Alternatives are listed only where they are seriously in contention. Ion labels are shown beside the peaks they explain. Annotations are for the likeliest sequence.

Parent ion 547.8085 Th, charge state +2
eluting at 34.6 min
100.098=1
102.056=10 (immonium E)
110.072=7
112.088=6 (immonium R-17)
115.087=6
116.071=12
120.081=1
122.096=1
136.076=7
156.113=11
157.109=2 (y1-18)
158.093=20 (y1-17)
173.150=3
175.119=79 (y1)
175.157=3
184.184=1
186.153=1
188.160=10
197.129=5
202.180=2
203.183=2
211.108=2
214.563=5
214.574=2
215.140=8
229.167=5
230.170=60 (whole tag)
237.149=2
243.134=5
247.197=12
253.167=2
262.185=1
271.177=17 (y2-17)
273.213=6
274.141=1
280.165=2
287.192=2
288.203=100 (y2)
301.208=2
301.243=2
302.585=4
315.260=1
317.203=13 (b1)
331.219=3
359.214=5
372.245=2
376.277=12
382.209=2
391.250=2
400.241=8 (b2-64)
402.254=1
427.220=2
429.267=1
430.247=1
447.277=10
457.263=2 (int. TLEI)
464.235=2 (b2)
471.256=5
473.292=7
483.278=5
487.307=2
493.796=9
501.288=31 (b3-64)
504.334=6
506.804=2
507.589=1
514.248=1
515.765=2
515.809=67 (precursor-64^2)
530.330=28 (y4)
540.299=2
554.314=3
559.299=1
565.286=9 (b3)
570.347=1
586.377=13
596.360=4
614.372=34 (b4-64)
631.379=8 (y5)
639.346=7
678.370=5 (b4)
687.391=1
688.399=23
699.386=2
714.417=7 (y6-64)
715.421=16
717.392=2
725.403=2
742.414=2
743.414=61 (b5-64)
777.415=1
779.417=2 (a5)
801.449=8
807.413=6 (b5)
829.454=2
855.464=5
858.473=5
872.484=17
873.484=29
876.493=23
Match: [TMT6plex]-SM[Oxidation]TLEIR
Certainty: near certain
Chemical formula: C43[13C]4H84N11[15N]O15S; Calculated mass: 1093.6004 Da; Bond coverage: 6 of 6

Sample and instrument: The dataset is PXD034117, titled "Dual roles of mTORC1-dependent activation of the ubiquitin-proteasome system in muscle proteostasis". The origin of the sample is Mus musculus. Experimental condition: material: skeletal muscle. Digested with trypsin. The mass spectrometer used for acquisition was Q Exactive HF.